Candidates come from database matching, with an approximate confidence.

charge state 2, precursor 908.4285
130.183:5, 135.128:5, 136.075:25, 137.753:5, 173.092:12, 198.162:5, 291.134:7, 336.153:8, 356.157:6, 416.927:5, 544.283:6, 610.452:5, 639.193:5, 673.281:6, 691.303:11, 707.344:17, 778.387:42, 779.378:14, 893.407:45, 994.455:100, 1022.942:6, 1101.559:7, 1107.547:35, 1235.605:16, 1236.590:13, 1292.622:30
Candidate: TAYSTGGAITN(+0.98)AYTNGPR [confident, 98%]
Elemental formula: C77H118N22O29
Calculated mass: 1814.8435 Da
Share of listed intensity explained: 79%
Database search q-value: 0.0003
Protein match: SusC-like TonB-dependent receptor (Fjoh_0403, A5FMY7)
Location: 979-996
Organism: Flavobacterium johnsoniae
Fragment assignments: 136.075 [imm. Y] | 173.092 [b2] | 336.153 [b3] | 544.283 [y5] | 691.303 [b8-H2O] | 707.344 [y6] | 778.387 [y7] | 893.407 [y8] | 994.455 [y9] | 1107.547 [y10] | 1235.605 [y12] | 1292.622 [y13]

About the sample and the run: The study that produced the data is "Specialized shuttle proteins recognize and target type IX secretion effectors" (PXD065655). Sample origin: Flavobacterium johnsoniae. Sample conditions: strain: CJ1827 (streptomycin-resistant derivative of ATCC 17061); material: cell lysate; medium: Casitone Yeast Extract (CYE); extract: anti-GFP co-immunoprecipitation after DSSO cross-linking. The peptides come from proteins digested with trypsin. The instrument in this experiment was Q Exactive Plus. These are deconvoluted peaks, so an ion of higher charge, the precursor included, can appear at its 1+ m/z.